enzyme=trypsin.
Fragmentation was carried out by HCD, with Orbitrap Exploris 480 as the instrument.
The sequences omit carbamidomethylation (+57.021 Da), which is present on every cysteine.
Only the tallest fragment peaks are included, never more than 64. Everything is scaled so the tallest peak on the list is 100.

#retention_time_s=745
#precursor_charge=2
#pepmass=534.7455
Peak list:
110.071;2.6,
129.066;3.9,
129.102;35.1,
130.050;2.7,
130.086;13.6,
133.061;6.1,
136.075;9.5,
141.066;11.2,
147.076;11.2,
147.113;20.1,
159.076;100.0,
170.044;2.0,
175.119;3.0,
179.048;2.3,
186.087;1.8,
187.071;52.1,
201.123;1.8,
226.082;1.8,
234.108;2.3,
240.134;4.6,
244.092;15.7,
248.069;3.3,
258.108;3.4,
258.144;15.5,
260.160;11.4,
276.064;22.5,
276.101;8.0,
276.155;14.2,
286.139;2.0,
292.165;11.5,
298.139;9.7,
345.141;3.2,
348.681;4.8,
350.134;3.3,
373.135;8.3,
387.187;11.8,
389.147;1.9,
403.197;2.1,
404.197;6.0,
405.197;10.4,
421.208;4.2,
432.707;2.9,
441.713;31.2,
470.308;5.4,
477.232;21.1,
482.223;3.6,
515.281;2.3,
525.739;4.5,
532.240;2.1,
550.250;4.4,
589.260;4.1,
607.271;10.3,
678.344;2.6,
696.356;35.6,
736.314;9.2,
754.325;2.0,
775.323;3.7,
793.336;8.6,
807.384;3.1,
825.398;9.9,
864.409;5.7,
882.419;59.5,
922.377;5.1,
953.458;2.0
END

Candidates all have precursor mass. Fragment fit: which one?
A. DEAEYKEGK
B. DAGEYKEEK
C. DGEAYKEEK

The answer is B.

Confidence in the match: high
Ion assignments: 129.07 [internal AG], 129.10 [y1-H2O], 130.09 [y1-NH3], 136.08 [imm(Y)], 147.11 [y1], 159.08 [a2], 187.07 [b2], 226.08 [b3-H2O], 244.09 [b3], 258.11 [internal AGE], 258.14 [y2-H2O], 276.16 [y2], 292.17 [internal YK], 345.14 [a4], 348.68 [y5²⁺], 350.13 [internal GEY], 373.14 [b4], 387.19 [y3-H2O], 403.20 [internal EYK-H2O], 404.20 [y6-H2O²⁺], 405.20 [y3], 421.21 [internal EYK], 432.71 [y7-H2O²⁺], 441.71 [y7²⁺], 477.23 [y8²⁺], 515.28 [y4-H2O], 525.74 [precursor-H2O²⁺], 550.25 [internal EYKE], 678.34 [y5-H2O], 696.36 [y5], 775.32 [b7-H2O], 793.34 [b7], 807.38 [y6-H2O], 825.40 [y6], 864.41 [y7-H2O], 882.42 [y7], 922.38 [b8], 953.46 [y8]